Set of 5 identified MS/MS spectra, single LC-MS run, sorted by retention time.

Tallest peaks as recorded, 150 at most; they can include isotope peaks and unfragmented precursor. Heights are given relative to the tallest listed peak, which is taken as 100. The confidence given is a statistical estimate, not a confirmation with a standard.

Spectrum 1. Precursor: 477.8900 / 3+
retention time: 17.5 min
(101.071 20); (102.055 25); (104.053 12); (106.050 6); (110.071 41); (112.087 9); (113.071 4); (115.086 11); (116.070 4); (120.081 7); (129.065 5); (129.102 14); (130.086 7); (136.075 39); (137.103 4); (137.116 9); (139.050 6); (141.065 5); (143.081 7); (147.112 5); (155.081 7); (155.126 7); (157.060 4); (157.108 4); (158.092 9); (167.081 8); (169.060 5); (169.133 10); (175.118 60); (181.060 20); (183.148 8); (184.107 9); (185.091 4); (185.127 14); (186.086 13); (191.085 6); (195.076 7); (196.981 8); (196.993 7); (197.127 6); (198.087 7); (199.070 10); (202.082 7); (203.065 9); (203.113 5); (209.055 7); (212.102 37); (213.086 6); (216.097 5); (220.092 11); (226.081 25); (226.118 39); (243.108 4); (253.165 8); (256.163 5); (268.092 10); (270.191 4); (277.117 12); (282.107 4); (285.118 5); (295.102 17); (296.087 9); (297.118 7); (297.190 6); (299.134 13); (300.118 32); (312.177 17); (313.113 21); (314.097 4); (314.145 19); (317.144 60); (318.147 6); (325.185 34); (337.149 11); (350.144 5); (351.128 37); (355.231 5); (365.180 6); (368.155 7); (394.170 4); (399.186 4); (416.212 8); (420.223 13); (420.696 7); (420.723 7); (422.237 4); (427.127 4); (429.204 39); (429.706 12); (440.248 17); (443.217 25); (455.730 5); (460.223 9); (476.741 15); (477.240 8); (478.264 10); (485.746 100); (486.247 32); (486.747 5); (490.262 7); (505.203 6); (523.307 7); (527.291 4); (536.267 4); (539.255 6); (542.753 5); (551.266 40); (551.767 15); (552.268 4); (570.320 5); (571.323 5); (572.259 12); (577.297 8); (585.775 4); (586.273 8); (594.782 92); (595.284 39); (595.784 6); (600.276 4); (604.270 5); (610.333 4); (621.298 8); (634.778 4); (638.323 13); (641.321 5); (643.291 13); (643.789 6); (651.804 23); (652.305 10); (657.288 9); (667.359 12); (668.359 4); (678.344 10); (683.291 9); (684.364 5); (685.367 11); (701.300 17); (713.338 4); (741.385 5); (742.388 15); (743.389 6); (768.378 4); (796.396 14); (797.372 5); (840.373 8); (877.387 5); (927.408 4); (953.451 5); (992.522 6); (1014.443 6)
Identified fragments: a1 = 102.055; imm(M) = 104.053; imm(H) = 110.071; imm(R-NH3) = 112.087; y1-H2O = 157.108; y1-NH3 = 158.092; y1 = 175.118; a2 = 216.097; b2-H2O = 226.081; y2 = 312.177; b3-H2O = 313.113; b3-NH3 = 314.097; y6^2+ = 429.204; y6^2+ isotope = 429.706; y3 = 443.217; y7^2+ = 485.746; y7^2+ isotope = 486.247; y7^2+ 2nd isotope = 486.747; y8-NH3^2+ = 542.753; y8^2+ = 551.266; y8^2+ isotope = 551.767; y8^2+ 2nd isotope = 552.268; y4 = 572.259; y9-H2O^2+ = 585.775; y9-NH3^2+ = 586.273; y9^2+ = 594.782; y9^2+ isotope = 595.284; y9^2+ 2nd isotope = 595.784; y10-NH3^2+ = 643.291; y10-NH3^2+ isotope = 643.789; y10^2+ = 651.804; y10^2+ isotope = 652.305; y5-H2O = 683.291; y5 = 701.300; b6-H2O = 713.338; y6-NH3 = 840.373; y7-NH3 = 953.451
What it could be:
1) ENSMLREEMHR - 0.90

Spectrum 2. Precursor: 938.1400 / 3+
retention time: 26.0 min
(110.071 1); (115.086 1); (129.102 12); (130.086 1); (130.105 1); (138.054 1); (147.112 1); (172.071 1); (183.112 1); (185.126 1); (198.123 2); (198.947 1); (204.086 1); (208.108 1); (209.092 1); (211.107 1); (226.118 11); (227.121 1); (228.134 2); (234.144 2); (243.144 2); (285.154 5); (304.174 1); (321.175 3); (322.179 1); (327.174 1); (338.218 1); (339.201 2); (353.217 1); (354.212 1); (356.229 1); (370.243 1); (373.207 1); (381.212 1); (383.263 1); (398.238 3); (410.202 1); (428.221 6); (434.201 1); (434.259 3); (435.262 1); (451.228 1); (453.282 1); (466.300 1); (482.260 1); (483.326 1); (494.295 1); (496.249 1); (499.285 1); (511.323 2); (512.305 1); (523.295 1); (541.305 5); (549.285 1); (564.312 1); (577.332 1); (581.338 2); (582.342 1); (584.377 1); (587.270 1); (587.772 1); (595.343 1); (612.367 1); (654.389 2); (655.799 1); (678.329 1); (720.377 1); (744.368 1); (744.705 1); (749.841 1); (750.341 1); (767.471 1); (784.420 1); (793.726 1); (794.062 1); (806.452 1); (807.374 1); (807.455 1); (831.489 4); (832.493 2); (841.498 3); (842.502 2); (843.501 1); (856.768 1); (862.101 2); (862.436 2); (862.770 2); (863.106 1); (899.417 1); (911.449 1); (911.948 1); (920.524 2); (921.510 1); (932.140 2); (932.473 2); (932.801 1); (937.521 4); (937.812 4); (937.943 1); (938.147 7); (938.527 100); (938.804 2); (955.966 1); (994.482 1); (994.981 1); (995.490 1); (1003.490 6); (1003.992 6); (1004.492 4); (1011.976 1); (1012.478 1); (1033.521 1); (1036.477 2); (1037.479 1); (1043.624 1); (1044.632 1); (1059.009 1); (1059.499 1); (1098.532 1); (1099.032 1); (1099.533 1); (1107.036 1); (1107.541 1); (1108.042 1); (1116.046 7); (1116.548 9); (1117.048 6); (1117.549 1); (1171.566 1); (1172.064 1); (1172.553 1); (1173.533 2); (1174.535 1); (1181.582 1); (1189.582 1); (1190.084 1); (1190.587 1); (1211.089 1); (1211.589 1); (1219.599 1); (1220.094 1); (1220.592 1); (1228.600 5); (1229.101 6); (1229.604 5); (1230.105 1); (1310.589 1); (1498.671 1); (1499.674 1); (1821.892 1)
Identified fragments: imm(H) = 110.071; y1-H2O = 129.102; y1-NH3 = 130.086; y1-H2O isotope = 130.105; y1 = 147.112; b2-NH3 = 211.107; b2 = 228.134; y2 = 234.144; y3 = 321.175; y3 isotope = 322.179; b3-H2O = 338.218; b3-NH3 = 339.201; internal-KPQ = 354.212; b3 = 356.229; internal-PQPS = 410.202; y4 = 434.259; y4 isotope = 435.262; internal-PQPQ = 451.228; b4 = 453.282; internal-PLLST = 512.305; y5 = 549.285; b5-NH3 = 564.312; b5 = 581.338; b5 isotope = 582.342; y10^2+ = 587.270; y10^2+ isotope = 587.772; internal-PSPLLS = 595.343; y11^2+ = 655.799; y6 = 678.329; y13^2+ = 749.841; y13^2+ isotope = 750.341; b7 = 806.452; y7 = 807.374; b7 isotope = 807.455; y23^3+ = 862.101; y23^3+ isotope = 862.436; y23^3+ 2nd isotope = 862.770; y23^3+ 3rd isotope = 863.106; y16^2+ = 911.449; y16^2+ isotope = 911.948; prec-NH3^3+ = 932.140; prec-NH3^3+ isotope = 932.473; prec-NH3^3+ 2nd isotope = 932.801; prec^3+ = 937.812; prec^3+ isotope = 938.147; y18-H2O^2+ = 994.482; y18-NH3^2+ = 994.981; y18-NH3^2+ isotope = 995.490; y18^2+ = 1003.490; y18^2+ isotope = 1003.992; y18^2+ 2nd isotope = 1004.492; y9 = 1036.477; y9 isotope = 1037.479; y19-NH3^2+ = 1059.009; y20-H2O^2+ = 1107.036; y20-NH3^2+ = 1107.541; y20-NH3^2+ isotope = 1108.042; y20^2+ = 1116.046; y20^2+ isotope = 1116.548; y20^2+ 2nd isotope = 1117.048; y20^2+ 3rd isotope = 1117.549; y21-NH3^2+ = 1171.566; y21-NH3^2+ isotope = 1172.064; y10 = 1173.533; y10 isotope = 1174.535; b21^2+ = 1189.582; b21^2+ isotope = 1190.084; b21^2+ 2nd isotope = 1190.587; y22-H2O^2+ = 1219.599; y22-NH3^2+ = 1220.094; y22-NH3^2+ isotope = 1220.592; y22^2+ = 1228.600; y22^2+ isotope = 1229.101; y22^2+ 2nd isotope = 1229.604; y22^2+ 3rd isotope = 1230.105; y11 = 1310.589; y13 = 1498.671; y13 isotope = 1499.674; y16 = 1821.892
What it could be:
1) LNKPQPQPSPLLSTHHTQEEDISSK isolated at M+1 - 0.90

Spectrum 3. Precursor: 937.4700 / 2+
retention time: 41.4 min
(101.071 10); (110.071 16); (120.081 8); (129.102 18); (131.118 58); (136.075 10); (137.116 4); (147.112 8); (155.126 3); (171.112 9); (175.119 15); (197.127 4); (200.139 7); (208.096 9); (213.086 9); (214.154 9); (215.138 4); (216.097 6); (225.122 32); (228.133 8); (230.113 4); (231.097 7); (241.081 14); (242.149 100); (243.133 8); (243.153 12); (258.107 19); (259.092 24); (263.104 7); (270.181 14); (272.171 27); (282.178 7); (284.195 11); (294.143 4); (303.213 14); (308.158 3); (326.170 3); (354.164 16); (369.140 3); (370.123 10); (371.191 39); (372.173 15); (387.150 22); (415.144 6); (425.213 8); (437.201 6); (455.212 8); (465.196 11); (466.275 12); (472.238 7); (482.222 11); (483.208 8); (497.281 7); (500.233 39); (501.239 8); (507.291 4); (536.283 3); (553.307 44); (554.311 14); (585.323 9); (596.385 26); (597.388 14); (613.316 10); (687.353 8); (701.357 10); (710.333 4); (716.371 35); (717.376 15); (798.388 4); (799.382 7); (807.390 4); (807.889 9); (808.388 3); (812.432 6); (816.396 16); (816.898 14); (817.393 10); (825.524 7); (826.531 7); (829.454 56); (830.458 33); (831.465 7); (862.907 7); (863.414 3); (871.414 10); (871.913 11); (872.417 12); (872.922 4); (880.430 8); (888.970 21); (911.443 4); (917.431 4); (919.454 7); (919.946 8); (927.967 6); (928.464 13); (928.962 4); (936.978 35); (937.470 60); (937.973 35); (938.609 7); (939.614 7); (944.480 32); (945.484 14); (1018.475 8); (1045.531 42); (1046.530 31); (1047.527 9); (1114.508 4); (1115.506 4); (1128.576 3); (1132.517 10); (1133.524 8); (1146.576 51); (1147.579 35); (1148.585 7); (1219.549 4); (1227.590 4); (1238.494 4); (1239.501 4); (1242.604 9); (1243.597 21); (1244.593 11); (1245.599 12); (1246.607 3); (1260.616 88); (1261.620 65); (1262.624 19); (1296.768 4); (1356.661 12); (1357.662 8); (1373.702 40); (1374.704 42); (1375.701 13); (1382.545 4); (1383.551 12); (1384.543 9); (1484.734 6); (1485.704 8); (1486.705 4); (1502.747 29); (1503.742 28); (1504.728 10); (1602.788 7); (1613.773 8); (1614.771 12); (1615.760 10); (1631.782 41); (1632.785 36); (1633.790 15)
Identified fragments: imm(Q) = 101.071; y1-H2O = 129.102; imm(Y) = 136.075; y1 = 147.112; internal-LN-CO = 200.139; a2 = 214.154; internal-EL-CO = 215.138; internal-NT = 216.097; b2-NH3 = 225.122; internal-LN = 228.133; internal-QE-CO = 230.113; internal-EE-CO = 231.097; internal-EE-H2O = 241.081; b2 = 242.149; internal-EL = 243.133; b2 isotope = 243.153; internal-QE = 258.107; internal-EE = 259.092; y2 = 303.213; b3-NH3 = 354.164; internal-QEE-H2O = 369.140; b3 = 371.191; internal-EEL = 372.173; internal-QEE = 387.150; y3 = 466.275; a4 = 472.238; b4-H2O = 482.222; b4-NH3 = 483.208; b4 = 500.233; b4 isotope = 501.239; y4-NH3 = 536.283; y4 = 553.307; y4 isotope = 554.311; a5 = 585.323; b5 = 613.316; y11^2+ = 687.353; b6-NH3 = 710.333; y5 = 716.371; y5 isotope = 717.376; y13-H2O^2+ = 807.390; y13-NH3^2+ = 807.889; y13-NH3^2+ isotope = 808.388; y6-NH3 = 812.432; y13^2+ = 816.396; y13^2+ isotope = 816.898; y13^2+ 2nd isotope = 817.393; y6 = 829.454; y6 isotope = 830.458; y6 2nd isotope = 831.465; y14-H2O^2+ = 871.414; y14-H2O^2+ isotope = 871.913; y14-H2O^2+ 2nd isotope = 872.417; y14-H2O^2+ 3rd isotope = 872.922; y14^2+ = 880.430; b8-H2O = 911.443; prec-H2O^2+ = 927.967; prec-H2O^2+ isotope = 928.464; prec-H2O^2+ 2nd isotope = 928.962; y7 = 944.480; y7 isotope = 945.484; y8 = 1045.531; y8 isotope = 1046.530; y8 2nd isotope = 1047.527; y9 = 1146.576; y9 isotope = 1147.579; y9 2nd isotope = 1148.585; y10-H2O = 1242.604; y10-NH3 = 1243.597; y10-NH3 isotope = 1244.593; y10-NH3 2nd isotope = 1245.599; y10-NH3 3rd isotope = 1246.607; y10 = 1260.616; y10 isotope = 1261.620; y10 2nd isotope = 1262.624; y11 = 1373.702; y11 isotope = 1374.704; y11 2nd isotope = 1375.701; y12-H2O = 1484.734; y12-NH3 = 1485.704; y12-NH3 isotope = 1486.705; y12 = 1502.747; y12 isotope = 1503.742; y13-H2O = 1613.773; y13-NH3 = 1614.771; y13-NH3 isotope = 1615.760; y13 = 1631.782; y13 isotope = 1632.785; y13 2nd isotope = 1633.790
What it could be:
1) LQEELNTTDLYSYRK isolated at M+1 - 0.90

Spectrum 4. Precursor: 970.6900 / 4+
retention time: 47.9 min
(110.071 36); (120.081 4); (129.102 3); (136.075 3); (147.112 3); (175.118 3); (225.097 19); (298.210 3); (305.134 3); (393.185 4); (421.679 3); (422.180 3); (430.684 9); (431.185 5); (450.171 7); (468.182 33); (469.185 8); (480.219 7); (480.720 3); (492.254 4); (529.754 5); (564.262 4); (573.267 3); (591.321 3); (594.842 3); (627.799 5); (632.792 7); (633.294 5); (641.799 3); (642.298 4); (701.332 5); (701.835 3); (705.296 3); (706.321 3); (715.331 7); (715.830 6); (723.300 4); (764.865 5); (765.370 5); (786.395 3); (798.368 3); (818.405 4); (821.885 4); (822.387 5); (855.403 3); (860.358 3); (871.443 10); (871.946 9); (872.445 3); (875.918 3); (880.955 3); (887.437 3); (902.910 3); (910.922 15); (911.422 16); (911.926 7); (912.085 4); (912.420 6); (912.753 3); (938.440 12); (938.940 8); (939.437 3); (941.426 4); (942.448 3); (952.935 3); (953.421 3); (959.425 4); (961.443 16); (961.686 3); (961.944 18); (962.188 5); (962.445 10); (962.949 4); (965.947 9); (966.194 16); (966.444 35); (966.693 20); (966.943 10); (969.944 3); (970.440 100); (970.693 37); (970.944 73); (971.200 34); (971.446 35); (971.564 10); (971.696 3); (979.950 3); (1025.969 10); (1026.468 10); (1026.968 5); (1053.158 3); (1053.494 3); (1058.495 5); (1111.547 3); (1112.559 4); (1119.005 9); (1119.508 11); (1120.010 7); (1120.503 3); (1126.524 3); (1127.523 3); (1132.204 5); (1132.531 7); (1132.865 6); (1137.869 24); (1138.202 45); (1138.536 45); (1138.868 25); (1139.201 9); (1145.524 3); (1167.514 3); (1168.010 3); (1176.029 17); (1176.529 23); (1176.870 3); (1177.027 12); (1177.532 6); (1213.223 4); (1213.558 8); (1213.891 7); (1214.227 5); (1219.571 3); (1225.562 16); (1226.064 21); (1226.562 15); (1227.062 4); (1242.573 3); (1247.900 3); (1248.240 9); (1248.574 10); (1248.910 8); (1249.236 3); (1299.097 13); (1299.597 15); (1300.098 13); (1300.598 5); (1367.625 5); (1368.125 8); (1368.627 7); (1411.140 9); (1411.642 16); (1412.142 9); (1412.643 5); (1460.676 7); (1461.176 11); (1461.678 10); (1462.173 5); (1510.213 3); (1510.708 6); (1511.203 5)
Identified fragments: imm(H) = 110.071; imm(F) = 120.081; y1 = 175.118; b2 = 225.097; internal-PGTH = 393.185; b8-H2O^2+ = 421.679; b8-H2O^2+ isotope = 422.180; b8^2+ = 430.684; b8^2+ isotope = 431.185; b4-H2O = 450.171; b4 = 468.182; b4 isotope = 469.185; b9^2+ = 480.219; b9^2+ isotope = 480.720; internal-PGTHV = 492.254; b10^2+ = 529.754; b11-H2O^2+ = 564.262; b11^2+ = 573.267; internal-PGTHVV = 591.321; b12-H2O^2+ = 632.792; b12-H2O^2+ isotope = 633.294; b12^2+ = 641.799; b12^2+ isotope = 642.298; b7-H2O = 705.296; b13-H2O^2+ = 706.321; b13^2+ = 715.331; b13^2+ isotope = 715.830; b7 = 723.300; b14^2+ = 764.865; b14^2+ isotope = 765.370; y14^2+ = 798.368; b15^2+ = 821.885; b15^2+ isotope = 822.387; b8 = 860.358; y16^2+ = 910.922; y16^2+ isotope = 911.422; y16^2+ 2nd isotope = 911.926; y23^3+ = 912.085; y23^3+ isotope = 912.420; y23^3+ 2nd isotope = 912.753; b9-H2O = 941.426; b9 = 959.425; y17^2+ = 961.443; y17^2+ isotope = 961.944; y17^2+ 2nd isotope = 962.445; y17^2+ 3rd isotope = 962.949; prec-H2O^4+ = 965.947; prec-NH3^4+ = 966.194; prec-NH3^4+ isotope = 966.444; prec-NH3^4+ 2nd isotope = 966.693; prec-NH3^4+ 3rd isotope = 966.943; prec^4+ = 970.440; prec^4+ isotope = 970.693; prec^4+ 2nd isotope = 970.944; prec^4+ 3rd isotope = 971.200; y18^2+ = 1025.969; y18^2+ isotope = 1026.468; y18^2+ 2nd isotope = 1026.968; b10 = 1058.495; y19^2+ = 1119.005; y19^2+ isotope = 1119.508; y19^2+ 2nd isotope = 1120.010; y19^2+ 3rd isotope = 1120.503; b11-H2O = 1127.523; y30^3+ = 1137.869; y30^3+ isotope = 1138.202; y30^3+ 2nd isotope = 1138.536; y30^3+ 3rd isotope = 1138.868; b11 = 1145.524; y20-NH3^2+ = 1167.514; y20-NH3^2+ isotope = 1168.010; y20^2+ = 1176.029; y20^2+ isotope = 1176.529; y20^2+ 2nd isotope = 1177.027; y20^2+ 3rd isotope = 1177.532; y21^2+ = 1225.562; y21^2+ isotope = 1226.064; y21^2+ 2nd isotope = 1226.562; y21^2+ 3rd isotope = 1227.062; y33^3+ = 1247.900; y33^3+ isotope = 1248.240; y33^3+ 2nd isotope = 1248.574; y33^3+ 3rd isotope = 1248.910; y22^2+ = 1299.097; y22^2+ isotope = 1299.597; y22^2+ 2nd isotope = 1300.098; y22^2+ 3rd isotope = 1300.598; y23^2+ = 1367.625; y23^2+ isotope = 1368.125; y23^2+ 2nd isotope = 1368.627; y24^2+ = 1411.140; y24^2+ isotope = 1411.642; y24^2+ 2nd isotope = 1412.142; y24^2+ 3rd isotope = 1412.643; y25^2+ = 1460.676; y25^2+ isotope = 1461.176; y25^2+ 2nd isotope = 1461.678; y25^2+ 3rd isotope = 1462.173; y26^2+ = 1510.213; y26^2+ isotope = 1510.708; y26^2+ 2nd isotope = 1511.203
What it could be:
1) HSQDPGTHVVSHFVNWETPQGC[Carbamidomethyl]GLGFQNSEQSRR isolated at M+1 - 0.90

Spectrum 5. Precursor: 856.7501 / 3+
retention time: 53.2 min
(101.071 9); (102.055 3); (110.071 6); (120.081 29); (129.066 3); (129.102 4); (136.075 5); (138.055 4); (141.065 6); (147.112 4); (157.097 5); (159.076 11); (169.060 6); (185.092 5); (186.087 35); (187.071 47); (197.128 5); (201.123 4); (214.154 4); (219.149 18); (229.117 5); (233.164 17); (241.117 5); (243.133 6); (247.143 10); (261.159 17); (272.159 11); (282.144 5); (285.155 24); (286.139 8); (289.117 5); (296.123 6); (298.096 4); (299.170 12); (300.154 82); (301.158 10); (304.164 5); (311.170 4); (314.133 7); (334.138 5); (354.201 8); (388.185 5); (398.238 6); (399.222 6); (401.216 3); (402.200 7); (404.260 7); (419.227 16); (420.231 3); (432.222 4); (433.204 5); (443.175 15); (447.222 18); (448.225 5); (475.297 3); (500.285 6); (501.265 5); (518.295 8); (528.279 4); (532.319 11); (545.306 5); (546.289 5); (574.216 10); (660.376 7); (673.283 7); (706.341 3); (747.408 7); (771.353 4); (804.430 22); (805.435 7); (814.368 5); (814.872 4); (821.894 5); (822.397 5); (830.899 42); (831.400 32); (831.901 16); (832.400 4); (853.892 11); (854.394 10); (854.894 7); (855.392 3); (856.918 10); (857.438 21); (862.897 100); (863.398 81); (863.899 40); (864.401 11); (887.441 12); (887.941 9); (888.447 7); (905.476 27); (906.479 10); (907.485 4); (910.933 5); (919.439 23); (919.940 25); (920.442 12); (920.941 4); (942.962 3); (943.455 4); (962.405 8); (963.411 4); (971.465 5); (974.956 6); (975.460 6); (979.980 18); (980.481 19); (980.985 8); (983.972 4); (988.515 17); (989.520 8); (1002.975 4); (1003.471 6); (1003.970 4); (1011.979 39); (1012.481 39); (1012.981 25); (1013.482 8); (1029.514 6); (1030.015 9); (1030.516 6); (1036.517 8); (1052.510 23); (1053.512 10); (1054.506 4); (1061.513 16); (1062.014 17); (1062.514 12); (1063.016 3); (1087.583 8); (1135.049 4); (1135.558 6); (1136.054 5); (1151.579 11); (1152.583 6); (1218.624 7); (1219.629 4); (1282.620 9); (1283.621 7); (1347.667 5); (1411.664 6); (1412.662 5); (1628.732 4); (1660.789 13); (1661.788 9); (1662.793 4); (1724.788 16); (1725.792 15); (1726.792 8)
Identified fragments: imm(Q) = 101.071; imm(E) = 102.055; imm(F) = 120.081; internal-GA = 129.066; y1-H2O = 129.102; y1 = 147.112; internal-VG = 157.097; a2 = 159.076; b2-H2O = 169.060; internal-PS = 185.092; internal-GQ = 186.087; b2 = 187.071; internal-FV-CO = 219.149; internal-LF-CO = 233.164; internal-EL = 243.133; internal-FV = 247.143; internal-LF = 261.159; a3 = 272.159; b3-H2O = 282.144; internal-VGQ = 285.155; internal-PSE-H2O = 296.123; internal-GQL = 299.170; b3 = 300.154; b3 isotope = 301.158; internal-FVG = 304.164; internal-PSE = 314.133; internal-VGQL = 398.238; y3 = 404.260; a4 = 419.227; a4 isotope = 420.231; internal-FVGQ = 432.222; internal-PSEE = 443.175; b4 = 447.222; b4 isotope = 448.225; y4 = 475.297; a5 = 518.295; b5-H2O = 528.279; y5 = 532.319; b5 = 546.289; internal-PSEEM = 574.216; y6 = 660.376; internal-PSEEMV = 673.283; y13^2+ = 706.341; y7 = 747.408; y8 = 804.430; y8 isotope = 805.435; y15^2+ = 814.368; y15^2+ isotope = 814.872; y16-CH4SO^2+ = 830.899; y16-CH4SO^2+ isotope = 831.400; y16-CH4SO^2+ 2nd isotope = 831.901; y16-CH4SO^2+ 3rd isotope = 832.400; y16-H2O^2+ = 853.892; y16-H2O^2+ isotope = 854.394; y16-H2O^2+ 2nd isotope = 854.894; y16-H2O^2+ 3rd isotope = 855.392; y16^2+ = 862.897; y16^2+ isotope = 863.398; y16^2+ 2nd isotope = 863.899; y16^2+ 3rd isotope = 864.401; y17-CH4SO^2+ = 887.441; y17-CH4SO^2+ isotope = 887.941; y17-CH4SO^2+ 2nd isotope = 888.447; y9 = 905.476; y9 isotope = 906.479; y9 2nd isotope = 907.485; y17-NH3^2+ = 910.933; y17^2+ = 919.439; y17^2+ isotope = 919.940; y17^2+ 2nd isotope = 920.442; y17^2+ 3rd isotope = 920.941; y18-NH3^2+ = 974.956; y18-NH3^2+ isotope = 975.460; y19-CH4SO^2+ = 979.980; y19-CH4SO^2+ isotope = 980.481; y19-CH4SO^2+ 2nd isotope = 980.985; y10-CH4SO = 988.515; y10-CH4SO isotope = 989.520; y19-H2O^2+ = 1002.975; y19-NH3^2+ = 1003.471; y19-NH3^2+ isotope = 1003.970; y19^2+ = 1011.979; y19^2+ isotope = 1012.481; y19^2+ 2nd isotope = 1012.981; y19^2+ 3rd isotope = 1013.482; y20-CH4SO^2+ = 1029.514; y20-CH4SO^2+ isotope = 1030.015; y20-CH4SO^2+ 2nd isotope = 1030.516; y10 = 1052.510; y10 isotope = 1053.512; y20^2+ = 1061.513; y20^2+ isotope = 1062.014; y20^2+ 2nd isotope = 1062.514; y20^2+ 3rd isotope = 1063.016; y11-CH4SO = 1087.583; y21^2+ = 1135.049; y21^2+ isotope = 1135.558; y21^2+ 2nd isotope = 1136.054; y11 = 1151.579; y11 isotope = 1152.583; y12-CH4SO = 1218.624; y12-CH4SO isotope = 1219.629; y12 = 1282.620; y12 isotope = 1283.621; y13-CH4SO = 1347.667; y13 = 1411.664; y13 isotope = 1412.662; y16-CH4SO = 1660.789; y16-CH4SO isotope = 1661.788; y16-CH4SO 2nd isotope = 1662.793; y16 = 1724.788; y16 isotope = 1725.792; y16 2nd isotope = 1726.792
What it could be:
1) GELFVGQLPSEEMVM[Oxidation]TGSQGATRK - 0.98

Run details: Origin (species): Homo sapiens. Sample conditions: strain: HEK293; material: cells; extract: total proteome; method: SILAC labelling; fraction: 09. Proteins were subjected to digestion with trypsin. Fragmented by HCD.